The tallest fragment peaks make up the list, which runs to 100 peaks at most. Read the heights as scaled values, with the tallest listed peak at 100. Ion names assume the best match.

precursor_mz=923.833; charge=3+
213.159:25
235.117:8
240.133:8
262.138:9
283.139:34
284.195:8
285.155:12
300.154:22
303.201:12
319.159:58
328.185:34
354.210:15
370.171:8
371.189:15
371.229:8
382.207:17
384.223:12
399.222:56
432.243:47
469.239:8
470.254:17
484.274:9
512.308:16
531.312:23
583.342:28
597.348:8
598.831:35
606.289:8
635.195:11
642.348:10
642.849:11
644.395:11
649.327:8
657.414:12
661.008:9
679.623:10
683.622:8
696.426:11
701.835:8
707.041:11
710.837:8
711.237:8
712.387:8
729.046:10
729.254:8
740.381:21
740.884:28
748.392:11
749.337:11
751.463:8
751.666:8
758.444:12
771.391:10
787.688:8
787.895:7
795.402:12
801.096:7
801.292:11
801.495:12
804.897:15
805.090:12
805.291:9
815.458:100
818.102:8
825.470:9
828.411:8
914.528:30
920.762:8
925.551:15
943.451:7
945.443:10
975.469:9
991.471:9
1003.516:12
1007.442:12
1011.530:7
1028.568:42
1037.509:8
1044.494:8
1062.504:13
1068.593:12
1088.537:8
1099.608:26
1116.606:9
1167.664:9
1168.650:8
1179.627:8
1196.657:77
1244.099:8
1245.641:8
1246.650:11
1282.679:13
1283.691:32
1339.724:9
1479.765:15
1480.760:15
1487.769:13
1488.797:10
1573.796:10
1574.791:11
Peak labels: y2 262.138, y3 319.159, y4 432.243, y5 531.312, y6 644.395, y7 758.444, y8 815.458, y9 914.528, y10 1028.568, y11 1099.608, y12 1196.657, y12++ 598.831, y13 1283.691, y13++ 642.348, y15 1487.769, y20++ 1037.509, b2 213.159, b3 328.185, b4 399.222, b5 512.308, b6 583.342, b7 696.426, b8 825.470, b10 1068.593, b11 1167.664, b12 1282.679, b15 1573.796, y12-NH3 1179.627, a4 371.229, int(PAN) 283.139, int(ANV) 285.155, int(IDA) 300.154, int(SPAN) 370.171, int(DAIA) 371.189, int(PANV) 382.207, int(VGNL) 384.223, y13++ isotope 642.849, b15 isotope 1574.791
Proposed peptides:
  VIDAIALEKDVDGFSPANVGNLVIGDK: 0.90
Modified residues: none
Molecular formula: C123H201N31O41
Share of listed intensity explained: 59%
Bonds covered: 22 of 26
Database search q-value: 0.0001
Protein: Bifunctional protein FolD (folD, Q2RIB4)
Position in protein: 109-135

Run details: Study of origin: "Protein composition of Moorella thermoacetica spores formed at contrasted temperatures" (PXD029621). Sample origin: Moorella thermoacetica ATCC 39073. Conditions of this sample: strain: ATCC 39073; material: spores; treatment: sporulation at 55 °C; medium: meat liver agar; extract: total spore protein extract. The digest was prepared with trypsin. MS instrument: Exactive Plus | fragmentation: HCD.